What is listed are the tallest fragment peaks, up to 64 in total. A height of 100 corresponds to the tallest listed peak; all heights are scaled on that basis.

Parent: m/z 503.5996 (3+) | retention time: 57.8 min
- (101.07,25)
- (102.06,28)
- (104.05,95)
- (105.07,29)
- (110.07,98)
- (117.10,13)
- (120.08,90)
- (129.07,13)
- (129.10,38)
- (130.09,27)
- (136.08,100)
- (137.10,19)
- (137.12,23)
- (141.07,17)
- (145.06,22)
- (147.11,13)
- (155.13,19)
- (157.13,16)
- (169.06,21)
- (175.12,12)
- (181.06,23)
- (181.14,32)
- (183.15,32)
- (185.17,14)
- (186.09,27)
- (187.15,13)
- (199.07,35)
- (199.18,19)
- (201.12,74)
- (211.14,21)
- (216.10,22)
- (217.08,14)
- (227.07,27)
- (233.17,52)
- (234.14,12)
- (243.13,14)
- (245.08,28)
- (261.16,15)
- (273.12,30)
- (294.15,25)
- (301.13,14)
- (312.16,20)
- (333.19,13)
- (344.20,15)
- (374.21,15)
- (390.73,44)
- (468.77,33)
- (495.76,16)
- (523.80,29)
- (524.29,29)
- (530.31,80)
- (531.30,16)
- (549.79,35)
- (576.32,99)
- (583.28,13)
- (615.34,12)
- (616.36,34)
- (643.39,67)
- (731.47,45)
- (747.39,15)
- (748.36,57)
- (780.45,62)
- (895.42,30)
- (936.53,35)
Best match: EDISQGVHISVYR[Label:13C(6)] (0.99)
Modified residues: a heavy SILAC label on R13
Theoretical neutral mass: 1507.7726 Da
Error: +2.9 ppm
Matched intensity: 43%
Residues whose order the peaks leave open: E1-D2, S4-Q5, G6-V7, S10-V11
Peak assignments: 101.07: imm(Q), 102.06: a1, 110.07: imm(H), 136.08: imm(Y), 181.14: y1, 217.08: a2, 227.07: b2-18, 245.08: b2, 273.12: internal SQG, 294.15: internal GVH, 344.20: y2, 390.73: y6^2, 468.77: y8^2, 523.80: y9-18^2, 524.29: y9-17^2, 530.31: y4, 576.32: y10^2, 643.39: y5, 780.45: y6, 936.53: y8

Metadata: Species: Homo sapiens. The sample: strain: SNU-16; material: cells; health: stomach cancer; fraction: fraction 6. The digestion used trypsin. MS instrument: Q Exactive | fragmentation: HCD.